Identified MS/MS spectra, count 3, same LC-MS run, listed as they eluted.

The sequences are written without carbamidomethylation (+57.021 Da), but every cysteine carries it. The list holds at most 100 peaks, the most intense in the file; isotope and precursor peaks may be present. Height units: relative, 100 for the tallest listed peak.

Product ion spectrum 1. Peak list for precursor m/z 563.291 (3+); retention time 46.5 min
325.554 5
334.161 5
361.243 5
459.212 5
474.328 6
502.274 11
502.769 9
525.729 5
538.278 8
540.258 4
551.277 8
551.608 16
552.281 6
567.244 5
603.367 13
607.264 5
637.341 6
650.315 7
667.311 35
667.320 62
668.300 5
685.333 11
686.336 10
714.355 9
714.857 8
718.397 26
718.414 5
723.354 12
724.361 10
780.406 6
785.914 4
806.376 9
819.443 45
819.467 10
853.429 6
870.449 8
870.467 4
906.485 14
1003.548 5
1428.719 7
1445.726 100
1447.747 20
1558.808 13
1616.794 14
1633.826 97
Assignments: 361.243 (y3) | 474.328 (y4) | 603.367 (y5) | 718.397 (y6) | 819.443 (y7) | 906.485 (y8) | 1003.548 (y9) | 502.274 (y9 2+) | 637.341 (y11 2+) | 1445.726 (y13) | 723.354 (y13 2+) | 1558.808 (y14) | 685.333 (b6) | 1428.719 (y13-NH3) | 714.355 (y13-H2O 2+) | 667.320 (b6-H2O) | 668.300 (b6-NH3) | 334.161 (b6-H2O 2+) | 459.212 (int. TDEI) | 686.336 (b6 13C) | 714.857 (y13-H2O 2+ 13C)
Best candidate: ELGDRNPSTDEILTK
Confidence in the match: secure
Close rivals: none found

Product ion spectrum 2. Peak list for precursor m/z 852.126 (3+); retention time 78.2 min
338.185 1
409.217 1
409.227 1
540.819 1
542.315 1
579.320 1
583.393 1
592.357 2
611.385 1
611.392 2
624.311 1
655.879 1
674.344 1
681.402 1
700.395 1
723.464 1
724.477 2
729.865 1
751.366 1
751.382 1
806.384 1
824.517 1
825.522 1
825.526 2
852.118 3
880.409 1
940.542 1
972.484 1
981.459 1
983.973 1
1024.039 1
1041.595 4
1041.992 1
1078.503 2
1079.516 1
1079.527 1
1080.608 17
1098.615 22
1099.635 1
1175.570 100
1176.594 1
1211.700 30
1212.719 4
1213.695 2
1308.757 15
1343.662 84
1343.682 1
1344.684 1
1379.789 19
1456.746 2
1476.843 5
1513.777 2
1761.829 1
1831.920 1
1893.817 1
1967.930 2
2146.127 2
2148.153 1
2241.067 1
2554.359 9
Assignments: 338.185 (y2) | 409.217 (y3) | 579.320 (y5) | 751.366 (y7) | 880.409 (y8) | 981.459 (y9) | 1078.503 (y10) | 1175.570 (y11) | 1343.662 (y13) | 1456.746 (y14) | 1513.777 (y15) | 972.484 (y19 2+) | 611.385 (b5) | 724.477 (b6) | 825.526 (b7) | 940.542 (b8) | 1041.595 (b9) | 1098.615 (b10) | 1211.700 (b11) | 1308.757 (b12) | 1379.789 (b13) | 1476.843 (b14) | 1024.039 (b20 2+) | 2146.127 (b21) | 1080.608 (b10-H2O) | 681.402 (b13-H2O 2+) | 583.393 (a5) | 852.118 (prec 3+) | 2554.359 (prec) | 1079.516 (y10 13C)
Best candidate: RLEIVLTDTGLPAPPTEGDAVAYR
Confidence in the match: probable
Close rivals: none found

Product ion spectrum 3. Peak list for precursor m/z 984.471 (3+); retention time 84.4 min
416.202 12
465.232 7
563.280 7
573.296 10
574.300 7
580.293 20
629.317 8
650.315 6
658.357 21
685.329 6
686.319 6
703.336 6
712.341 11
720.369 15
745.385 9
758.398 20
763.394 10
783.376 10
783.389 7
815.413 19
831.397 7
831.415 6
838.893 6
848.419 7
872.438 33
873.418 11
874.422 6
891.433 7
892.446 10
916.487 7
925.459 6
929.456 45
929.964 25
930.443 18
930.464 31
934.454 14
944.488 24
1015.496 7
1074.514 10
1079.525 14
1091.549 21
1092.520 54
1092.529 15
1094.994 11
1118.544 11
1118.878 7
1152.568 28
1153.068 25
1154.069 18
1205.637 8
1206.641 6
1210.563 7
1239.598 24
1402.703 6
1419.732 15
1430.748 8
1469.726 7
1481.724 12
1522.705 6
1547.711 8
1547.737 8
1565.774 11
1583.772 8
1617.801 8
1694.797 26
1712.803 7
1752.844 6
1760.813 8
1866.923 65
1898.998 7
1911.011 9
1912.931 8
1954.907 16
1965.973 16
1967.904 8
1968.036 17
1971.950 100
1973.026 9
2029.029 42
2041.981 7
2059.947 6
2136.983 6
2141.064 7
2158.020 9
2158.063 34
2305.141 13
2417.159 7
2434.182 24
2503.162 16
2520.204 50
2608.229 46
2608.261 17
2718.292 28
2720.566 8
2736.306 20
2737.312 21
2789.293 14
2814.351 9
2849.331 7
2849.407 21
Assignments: 758.398 (y6) | 815.413 (y7) | 872.438 (y8) | 929.456 (y9) | 465.232 (y9 2+) | 1092.520 (y10) | 1239.598 (y11) | 1760.813 (y15) | 2059.947 (y18) | 1094.994 (y19 2+) | 2503.162 (y22) | 563.280 (b5) | 650.315 (b6) | 763.394 (b7) | 892.446 (b8) | 1583.772 (b14) | 1712.803 (b15) | 2136.983 (b19) | 745.385 (b7-H2O) | 1565.774 (b14-H2O) | 1694.797 (b15-H2O) | 930.464 (y9 13C)
Best candidate: ATYLNSLEGELQYTEFYGGGQNNNIR
Confidence in the match: secure
Close rivals: none found

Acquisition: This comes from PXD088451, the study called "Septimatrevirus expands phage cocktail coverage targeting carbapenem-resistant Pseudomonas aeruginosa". Cleaved with trypsin. What were the spectra measured on? timsTOF HT.